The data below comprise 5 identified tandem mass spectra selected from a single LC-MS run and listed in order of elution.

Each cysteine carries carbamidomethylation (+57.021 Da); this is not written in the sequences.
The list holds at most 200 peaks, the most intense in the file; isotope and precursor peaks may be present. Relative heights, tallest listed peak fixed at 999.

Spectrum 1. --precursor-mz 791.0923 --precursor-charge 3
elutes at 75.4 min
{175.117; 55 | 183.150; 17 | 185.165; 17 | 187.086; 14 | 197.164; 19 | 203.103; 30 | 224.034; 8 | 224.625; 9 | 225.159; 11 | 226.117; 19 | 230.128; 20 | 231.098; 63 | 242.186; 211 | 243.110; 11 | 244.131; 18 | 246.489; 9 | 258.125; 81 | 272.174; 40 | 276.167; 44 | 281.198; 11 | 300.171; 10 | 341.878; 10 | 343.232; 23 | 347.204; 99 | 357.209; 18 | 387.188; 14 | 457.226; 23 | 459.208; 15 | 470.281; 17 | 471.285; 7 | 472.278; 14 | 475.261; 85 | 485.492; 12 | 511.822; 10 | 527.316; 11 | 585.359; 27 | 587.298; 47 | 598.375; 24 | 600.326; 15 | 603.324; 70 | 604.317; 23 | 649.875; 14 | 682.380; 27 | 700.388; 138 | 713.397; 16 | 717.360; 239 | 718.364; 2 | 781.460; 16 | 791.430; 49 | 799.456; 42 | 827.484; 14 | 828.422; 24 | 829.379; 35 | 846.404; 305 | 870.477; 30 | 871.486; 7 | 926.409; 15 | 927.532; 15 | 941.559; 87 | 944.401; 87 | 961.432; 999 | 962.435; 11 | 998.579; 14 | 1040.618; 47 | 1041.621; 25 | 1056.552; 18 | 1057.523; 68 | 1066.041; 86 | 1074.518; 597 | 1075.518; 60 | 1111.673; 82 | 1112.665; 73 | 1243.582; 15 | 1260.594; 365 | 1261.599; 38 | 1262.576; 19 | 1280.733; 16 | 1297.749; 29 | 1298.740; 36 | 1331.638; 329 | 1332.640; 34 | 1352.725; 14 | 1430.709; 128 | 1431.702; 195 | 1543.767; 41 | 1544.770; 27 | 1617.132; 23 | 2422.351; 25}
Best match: LKTEIDKIVAWLDENQQATR (0.99)
Error: +0.3 ppm | Intensity explained: 84%
Fragment assignments: 175.117: y1, 276.167: y2, 347.204: y3, 475.261: y4, 603.324: y5, 717.360: y6, 846.404: y7, 961.432: y8, 1074.518: y9, 1260.594: y10, 1331.638: y11, 1430.709: y12, 1543.767: y13, 242.186: b2, 343.232: b3, 472.278: b4, 585.359: b5, 700.388: b6, 941.559: b8, 1040.618: b9, 1111.673: b10, 1297.749: b11, 829.379: y7-NH3, 944.401: y8-NH3, 1243.582: y10-NH3, 1056.552: y18-H2O^2+, 225.159: b2-NH3, 682.380: b6-H2O, 511.822: b9-H2O^2+, 1280.733: b11-NH3, 203.103: internal-TE-CO, 230.128: internal-AW-CO, 231.098: internal-TE, 243.110: internal-NQ, 244.131: internal-DK, 258.125: internal-AW, 272.174: internal-WL-CO, 300.171: internal-WL, 357.209: internal-IDK, 459.208: internal-TEID, 718.364: y6 isotope, 962.435: y8 isotope, 1041.621: b9 isotope, 1075.518: y9 isotope, 1261.599: y10 isotope, 1332.640: y11 isotope, 1431.702: y12 isotope, 1544.770: y13 isotope

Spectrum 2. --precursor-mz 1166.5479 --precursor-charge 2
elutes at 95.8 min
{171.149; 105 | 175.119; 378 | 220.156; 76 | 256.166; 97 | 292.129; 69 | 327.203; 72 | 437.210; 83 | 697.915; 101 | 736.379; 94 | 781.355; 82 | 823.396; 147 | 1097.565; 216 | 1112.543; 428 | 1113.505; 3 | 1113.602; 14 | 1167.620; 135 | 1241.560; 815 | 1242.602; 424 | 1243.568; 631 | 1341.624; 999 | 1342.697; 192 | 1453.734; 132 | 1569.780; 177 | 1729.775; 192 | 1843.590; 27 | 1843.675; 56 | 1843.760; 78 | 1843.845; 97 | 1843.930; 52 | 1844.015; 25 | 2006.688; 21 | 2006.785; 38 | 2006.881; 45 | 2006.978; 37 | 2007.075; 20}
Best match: VVGAYDCNLVESTTSWLFDR (0.90)
Error: -1.2 ppm | Intensity explained: 24%
Fragment assignments: 175.119: y1, 437.210: y3, 736.379: y5, 1112.543: y9, 1453.734: y12, 256.166: b3, 327.203: b4, 171.149: a2, 292.129: internal-GAY

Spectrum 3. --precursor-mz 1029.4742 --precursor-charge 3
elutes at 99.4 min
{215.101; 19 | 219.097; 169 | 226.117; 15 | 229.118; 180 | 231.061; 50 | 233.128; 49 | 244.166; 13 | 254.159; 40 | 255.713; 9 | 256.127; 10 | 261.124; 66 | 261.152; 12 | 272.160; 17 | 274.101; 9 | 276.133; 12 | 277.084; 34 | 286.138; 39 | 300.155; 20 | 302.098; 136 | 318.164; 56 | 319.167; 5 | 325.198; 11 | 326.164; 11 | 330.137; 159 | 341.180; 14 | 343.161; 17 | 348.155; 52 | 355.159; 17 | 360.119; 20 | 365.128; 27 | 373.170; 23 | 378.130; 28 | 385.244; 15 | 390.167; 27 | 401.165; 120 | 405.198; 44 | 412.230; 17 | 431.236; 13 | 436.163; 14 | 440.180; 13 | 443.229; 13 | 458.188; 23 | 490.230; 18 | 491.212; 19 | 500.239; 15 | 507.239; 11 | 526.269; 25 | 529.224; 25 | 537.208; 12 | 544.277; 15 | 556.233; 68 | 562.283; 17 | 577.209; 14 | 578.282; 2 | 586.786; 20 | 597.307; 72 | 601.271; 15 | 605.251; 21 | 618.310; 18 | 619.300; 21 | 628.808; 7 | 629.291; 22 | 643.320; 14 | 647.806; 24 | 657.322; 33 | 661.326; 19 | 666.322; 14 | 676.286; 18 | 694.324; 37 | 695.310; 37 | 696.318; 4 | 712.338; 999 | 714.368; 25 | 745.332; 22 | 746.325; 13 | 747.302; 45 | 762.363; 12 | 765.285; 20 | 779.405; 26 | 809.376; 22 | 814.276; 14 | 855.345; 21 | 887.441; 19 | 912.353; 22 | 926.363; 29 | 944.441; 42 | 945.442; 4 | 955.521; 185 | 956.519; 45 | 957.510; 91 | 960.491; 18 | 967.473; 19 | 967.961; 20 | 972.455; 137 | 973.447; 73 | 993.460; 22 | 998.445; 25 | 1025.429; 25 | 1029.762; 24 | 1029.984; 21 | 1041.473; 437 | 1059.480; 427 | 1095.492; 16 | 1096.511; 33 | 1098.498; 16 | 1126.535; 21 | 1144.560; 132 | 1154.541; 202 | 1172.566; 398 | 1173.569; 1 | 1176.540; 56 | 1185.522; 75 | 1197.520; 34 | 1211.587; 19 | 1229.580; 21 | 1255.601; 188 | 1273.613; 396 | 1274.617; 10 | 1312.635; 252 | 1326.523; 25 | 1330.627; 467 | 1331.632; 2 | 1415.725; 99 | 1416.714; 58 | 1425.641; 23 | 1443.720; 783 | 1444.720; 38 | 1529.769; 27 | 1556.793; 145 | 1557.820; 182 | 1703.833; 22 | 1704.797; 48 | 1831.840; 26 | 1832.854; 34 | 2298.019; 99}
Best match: RPASNADPYSITGIIM(+15.99)ETCFGAVDDAVEA (0.99)
Error: -0.0 ppm | Intensity explained: 75%
Fragment assignments: 219.097: y2, 318.164: y3, 993.460: y10, 254.159: b2, 325.198: b3, 412.230: b4, 526.269: b5, 597.307: b6, 712.338: b7, 809.376: b8, 405.198: b8^2+, 972.455: b9, 1059.480: b10, 1172.566: b11, 586.786: b11^2+, 1273.613: b12, 1330.627: b13, 1443.720: b14, 1556.793: b15, 1703.833: b16, 1832.854: b17, 967.473: b18^2+, 2298.019: b21, 300.155: y3-H2O, 694.324: b7-H2O, 695.310: b7-NH3, 348.155: b7-NH3^2+, 1041.473: b10-H2O, 1154.541: b11-H2O, 578.282: b11-NH3^2+, 1255.601: b12-H2O, 628.808: b12-NH3^2+, 1312.635: b13-H2O, 1176.540: b22-NH3^2+, 1425.641: b27-H2O^2+, 1415.725: a14, 215.101: internal-VD, 229.118: internal-VE, 231.061: internal-DD, 233.128: internal-PY-CO, 256.127: internal-PAS, 261.124: internal-PY, 272.160: internal-ITG, 276.133: internal-FGA, 277.084: internal-M(+15.99)E, 286.138: internal-AVD, 302.098: internal-DDA, 343.161: internal-GAVD, 360.119: internal-M(+15.99)ET-H2O, 365.128: internal-CFG, 378.130: internal-M(+15.99)ET, 385.244: internal-ITGI, 390.167: internal-IM(+15.99)E, 401.165: internal-AVDD, 436.163: internal-CFGA, 491.212: internal-IM(+15.99)ET, 556.233: internal-PASNAD, 562.283: internal-PYSIT, 319.167: y3 isotope, 696.318: b7-NH3 isotope, 1173.569: b11 isotope, 1274.617: b12 isotope, 1331.632: b13 isotope, 1444.720: b14 isotope

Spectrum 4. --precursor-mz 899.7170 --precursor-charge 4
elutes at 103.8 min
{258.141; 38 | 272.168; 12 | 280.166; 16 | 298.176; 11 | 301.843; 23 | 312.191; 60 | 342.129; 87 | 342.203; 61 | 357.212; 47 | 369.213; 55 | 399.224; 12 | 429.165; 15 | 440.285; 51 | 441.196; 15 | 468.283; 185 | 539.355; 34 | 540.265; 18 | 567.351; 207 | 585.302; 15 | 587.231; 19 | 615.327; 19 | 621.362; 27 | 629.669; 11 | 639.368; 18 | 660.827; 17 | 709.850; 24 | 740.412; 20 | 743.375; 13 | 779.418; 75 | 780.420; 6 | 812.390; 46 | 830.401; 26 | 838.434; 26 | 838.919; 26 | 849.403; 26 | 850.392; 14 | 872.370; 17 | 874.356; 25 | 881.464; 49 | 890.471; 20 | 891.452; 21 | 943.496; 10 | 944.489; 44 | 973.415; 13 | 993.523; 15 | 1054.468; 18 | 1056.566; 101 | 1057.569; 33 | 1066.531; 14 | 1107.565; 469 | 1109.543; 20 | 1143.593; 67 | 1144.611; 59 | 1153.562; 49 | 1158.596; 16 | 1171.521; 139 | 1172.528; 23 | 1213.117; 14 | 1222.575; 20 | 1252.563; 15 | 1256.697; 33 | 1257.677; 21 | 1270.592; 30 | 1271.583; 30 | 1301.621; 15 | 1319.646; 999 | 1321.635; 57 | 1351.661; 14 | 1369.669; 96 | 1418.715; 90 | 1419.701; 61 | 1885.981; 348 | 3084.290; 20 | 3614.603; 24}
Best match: DIIPTVTWGTSPEDVVPITGVVPDPETFATEGKK (0.90)
Error: +1.2 ppm | Intensity explained: 68%
Fragment assignments: 881.464: y8, 1107.565: y10, 1222.575: y11, 1319.646: y12, 1418.715: y13, 709.850: y13^2+, 838.434: y16^2+, 1885.981: y18, 943.496: y18^2+, 1213.117: y23^2+, 342.203: b3, 639.368: b6, 740.412: b7, 1301.621: y12-H2O, 1419.701: y27-H2O^2+, 621.362: b6-H2O, 1066.531: b10-H2O, 1153.562: b11-H2O, 280.166: internal-PTV-H2O, 298.176: internal-PTV, 312.191: internal-IPT, 342.129: internal-PED, 357.212: internal-TGVV, 369.213: internal-PITG, 399.224: internal-PTVT, 441.196: internal-PEDV, 468.283: internal-PITGV, 540.265: internal-PEDVV, 567.351: internal-PITGVV, 585.302: internal-PTVTW

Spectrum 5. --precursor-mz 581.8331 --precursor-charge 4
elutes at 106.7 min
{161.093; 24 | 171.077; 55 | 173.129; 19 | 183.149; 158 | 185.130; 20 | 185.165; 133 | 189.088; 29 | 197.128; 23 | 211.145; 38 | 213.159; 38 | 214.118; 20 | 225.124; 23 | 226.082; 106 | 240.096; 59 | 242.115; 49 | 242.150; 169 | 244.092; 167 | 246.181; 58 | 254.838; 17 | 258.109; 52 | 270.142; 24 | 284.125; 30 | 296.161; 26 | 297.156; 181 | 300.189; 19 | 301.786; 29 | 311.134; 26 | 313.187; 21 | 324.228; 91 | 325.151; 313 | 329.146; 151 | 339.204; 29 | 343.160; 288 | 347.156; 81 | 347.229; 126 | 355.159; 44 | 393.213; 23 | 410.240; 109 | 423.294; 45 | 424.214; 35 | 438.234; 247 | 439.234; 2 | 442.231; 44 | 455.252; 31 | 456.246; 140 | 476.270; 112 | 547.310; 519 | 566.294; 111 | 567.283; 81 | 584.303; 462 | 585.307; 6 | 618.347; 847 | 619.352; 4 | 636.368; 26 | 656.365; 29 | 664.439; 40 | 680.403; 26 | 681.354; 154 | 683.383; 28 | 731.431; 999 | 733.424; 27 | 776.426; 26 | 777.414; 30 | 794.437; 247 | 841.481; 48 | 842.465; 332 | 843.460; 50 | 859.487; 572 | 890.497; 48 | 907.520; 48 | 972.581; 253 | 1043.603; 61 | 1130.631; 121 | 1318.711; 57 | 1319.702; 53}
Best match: ENVLQPLLVSTSAIQLAAETVK (0.99)
Error: +1.5 ppm | Intensity explained: 86%
Fragment assignments: 246.181: y2, 347.229: y3, 476.270: y4, 547.310: y5, 618.347: y6, 731.431: y7, 859.487: y8, 972.581: y9, 1043.603: y10, 1130.631: y11, 1318.711: y13, 244.092: b2, 343.160: b3, 456.246: b4, 584.303: b5, 681.354: b6, 794.437: b7, 907.520: b8, 841.481: y8-H2O, 842.465: y8-NH3, 226.082: b2-H2O, 325.151: b3-H2O, 438.234: b4-H2O, 566.294: b5-H2O, 567.283: b5-NH3, 776.426: b7-H2O, 777.414: b7-NH3, 890.497: b8-NH3, 161.093: internal-ST-CO, 171.077: internal-ST-H2O, 183.149: internal-PL-CO, 185.130: internal-AI, 185.165: internal-VL-CO, 189.088: internal-ST, 211.145: internal-PL, 213.159: internal-VL, 214.118: internal-NV, 242.150: internal-LQ, 300.189: internal-LVS, 313.187: internal-AIQ, 324.228: internal-PLL, 339.204: internal-LQP, 347.156: internal-STSA, 423.294: internal-PLLV, 439.234: b4-H2O isotope, 585.307: b5 isotope, 619.352: y6 isotope

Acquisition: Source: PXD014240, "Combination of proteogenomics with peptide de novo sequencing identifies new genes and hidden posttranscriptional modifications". The sample under study is from Sordaria macrospora. Recorded for this sample: strain: R19027 (wild type); genotype: wild type; genome: PRJNA391581; material: mycelium; time: 7 days; medium: BMM liquid medium; method: trypsin digestion, pH 8. Digestion protease: trypsin.